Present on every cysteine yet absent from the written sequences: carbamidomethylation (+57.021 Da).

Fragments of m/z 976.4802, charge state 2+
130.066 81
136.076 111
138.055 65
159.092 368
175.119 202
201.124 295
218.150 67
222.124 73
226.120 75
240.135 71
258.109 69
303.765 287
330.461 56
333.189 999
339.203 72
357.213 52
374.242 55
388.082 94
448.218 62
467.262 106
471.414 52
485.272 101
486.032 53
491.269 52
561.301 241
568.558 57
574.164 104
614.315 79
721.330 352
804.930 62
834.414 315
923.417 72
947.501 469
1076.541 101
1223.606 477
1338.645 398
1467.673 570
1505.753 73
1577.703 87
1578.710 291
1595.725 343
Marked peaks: 175.119 y1, 333.189 y3, 448.218 y4, 561.301 y5, 721.330 y6, 834.414 y7, 947.501 y8, 1076.541 y9, 1223.606 y10, 1338.645 y11, 1467.673 y12, 1595.725 y13, 357.213 b3, 485.272 b4, 614.315 b5, 1578.710 y13-17, 339.203 b3-18, 467.262 b4-18, 201.124 a2, 258.109 QE internal
Proposed sequence: DLKQEDFELLCLDGTR (confidence 0.99)
Chemical formula: C83H134N22O30S | Intensity explained: 74% | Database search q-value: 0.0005 | Species: Equus caballus | Precursor neutral mass: 1950.946 Da

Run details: Sample species: Equus caballus. Sample details: material: dental pulp of cheek tooth; extract: guanidine hydrochloride extract. The protease used was trypsin. Note that the instrument was Q Exactive HF.